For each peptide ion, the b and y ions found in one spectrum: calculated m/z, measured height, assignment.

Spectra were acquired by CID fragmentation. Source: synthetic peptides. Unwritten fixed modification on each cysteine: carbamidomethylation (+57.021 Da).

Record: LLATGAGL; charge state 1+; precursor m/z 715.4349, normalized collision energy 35
227.175(4) = b2
260.160(4) = y3
298.213(6) = b3
317.182(5) = y4
399.260(18) = b4
418.230(87) = y5
456.282(24) = b5
489.267(72) = y6
527.319(100) = b6
584.340(82) = b7
602.351(14) = y7

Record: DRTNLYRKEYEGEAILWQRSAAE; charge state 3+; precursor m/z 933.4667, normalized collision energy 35
524.288(36) = b8^2
533.268(9) = y5
588.810(27) = b9^2
600.310(9) = b5
661.326(27) = y6
734.863(64) = b11^2
763.373(36) = b6
811.894(18) = y14^2
827.895(82) = b13^2
847.406(91) = y7
863.413(36) = b14^2
876.415(27) = y15^2
919.474(45) = b7
919.955(36) = b15^2
960.490(64) = y8
976.497(55) = b16^2
1018.513(9) = y17^2
1069.537(36) = b17^2
1073.574(36) = y9
1100.045(9) = y18^2
1133.566(18) = b18^2
1144.611(100) = y10
1213.609(18) = y20^2
1255.133(18) = b20^2
1264.132(91) = y21^2
1330.675(100) = y12
1459.718(9) = y13
1622.781(27) = y14

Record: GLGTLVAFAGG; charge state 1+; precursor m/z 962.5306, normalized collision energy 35
521.272(10) = y6
541.334(15) = b6
612.372(22) = b7
634.356(5) = y7
735.404(5) = y8
759.440(54) = b8
792.425(10) = y9
830.477(100) = b9
887.499(49) = b10
905.509(5) = y10

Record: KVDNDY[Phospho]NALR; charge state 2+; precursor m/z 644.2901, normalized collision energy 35
228.171(6) = b2
288.203(7) = y2
343.198(24) = b3
359.240(9) = y3
457.241(6) = b4
465.174(1) = b7^2
473.283(14) = y4
500.692(3) = b8^2
530.708(3) = y8^2
572.267(35) = b5
580.243(8) = y9^2
716.313(70) = y5
815.297(3) = b6
831.340(29) = y6
929.340(6) = b7
945.383(73) = y7
1000.377(9) = b8
1060.410(100) = y8
1113.461(17) = b9
1159.478(48) = y9

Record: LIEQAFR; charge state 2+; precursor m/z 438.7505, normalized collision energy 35
175.119(3) = y1
227.175(25) = b2
322.187(8) = y2
325.666(4) = y5^2
356.218(5) = b3
382.208(2) = y6^2
393.224(7) = y3
484.277(2) = b4
521.283(13) = y4
555.314(4) = b5
650.326(100) = y5
702.382(2) = b6
763.410(4) = y6

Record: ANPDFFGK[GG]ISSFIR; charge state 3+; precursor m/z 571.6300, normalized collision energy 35
186.087(10) = b2
288.203(1) = y2
361.713(1) = y6^2
435.271(4) = y3
482.782(1) = y7^2
496.235(1) = b8^2
511.293(4) = y8^2
522.303(8) = y4
545.235(3) = b5
552.777(3) = b9^2
584.827(2) = y9^2
596.293(1) = b10^2
609.336(15) = y5
658.362(3) = y10^2
692.304(2) = b6
715.875(2) = y11^2
722.420(4) = y6
764.401(100) = y12^2